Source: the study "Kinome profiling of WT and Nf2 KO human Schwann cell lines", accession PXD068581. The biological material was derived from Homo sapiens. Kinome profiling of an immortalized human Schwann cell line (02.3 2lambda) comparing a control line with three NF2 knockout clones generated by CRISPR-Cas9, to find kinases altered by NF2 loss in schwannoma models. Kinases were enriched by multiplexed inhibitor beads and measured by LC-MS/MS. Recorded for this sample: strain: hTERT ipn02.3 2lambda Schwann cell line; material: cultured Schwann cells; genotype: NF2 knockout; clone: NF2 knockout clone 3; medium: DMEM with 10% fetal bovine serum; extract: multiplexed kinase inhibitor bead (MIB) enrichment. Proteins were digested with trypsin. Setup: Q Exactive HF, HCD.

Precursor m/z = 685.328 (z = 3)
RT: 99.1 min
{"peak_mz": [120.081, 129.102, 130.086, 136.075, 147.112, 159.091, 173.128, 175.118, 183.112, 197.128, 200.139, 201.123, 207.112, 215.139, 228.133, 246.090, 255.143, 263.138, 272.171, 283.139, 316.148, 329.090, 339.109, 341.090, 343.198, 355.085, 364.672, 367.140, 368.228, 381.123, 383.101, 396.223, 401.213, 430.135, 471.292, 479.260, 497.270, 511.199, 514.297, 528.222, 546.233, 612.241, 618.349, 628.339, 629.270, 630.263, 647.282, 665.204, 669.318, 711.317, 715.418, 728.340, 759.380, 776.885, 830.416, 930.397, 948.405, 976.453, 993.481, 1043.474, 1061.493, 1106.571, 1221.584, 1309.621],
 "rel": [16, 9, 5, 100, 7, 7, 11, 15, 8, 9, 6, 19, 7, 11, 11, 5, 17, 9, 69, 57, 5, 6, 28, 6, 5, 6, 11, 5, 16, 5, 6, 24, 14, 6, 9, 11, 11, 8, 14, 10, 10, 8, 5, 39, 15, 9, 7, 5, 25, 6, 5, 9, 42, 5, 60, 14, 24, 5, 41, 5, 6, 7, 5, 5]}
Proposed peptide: QGC[Carbamidomethyl]TVTVSDLYAMNLEPR 99%
Formula: C86H140N24O30S2
Calculated monoisotopic mass: 2052.9609 Da
Matched intensity: 64%
Protein's organism: Homo sapiens
Peaks accounted for: 136.075 [Y immonium]; 272.171 [y(2)]; 830.416 [y(7)]; 759.380 [y(6)]; 993.481 [y(8)]; 628.339 [y(5)]; 948.405 [b(9)]; 201.123 [internal TV]; 255.143 [y(2)-NH3]; 175.118 [y(1)]; 629.270 [b(6)-H2O]; 401.213 [y(3)]; 514.297 [y(4)]; 930.397 [b(9)-H2O]; 228.133 [internal NL]; 497.270 [y(4)-NH3]; 173.128 [internal TV-CO]; 546.233 [b(5)]; 528.222 [b(5)-H2O]; 728.340 [b(7)-H2O]; 183.112 [internal TV-H2O]; 1106.571 [y(9)]; 647.282 [b(6)]; 1061.493 [b(10)]; 430.135 [b(4)-NH3]; 200.139 [internal NL-CO]; 329.090 [b(3)-NH3]; 1043.474 [b(10)-H2O]; 976.453 [y(8)-NH3]; 316.148 [internal SDL]; 1221.584 [y(10)]; 246.090 [internal MN]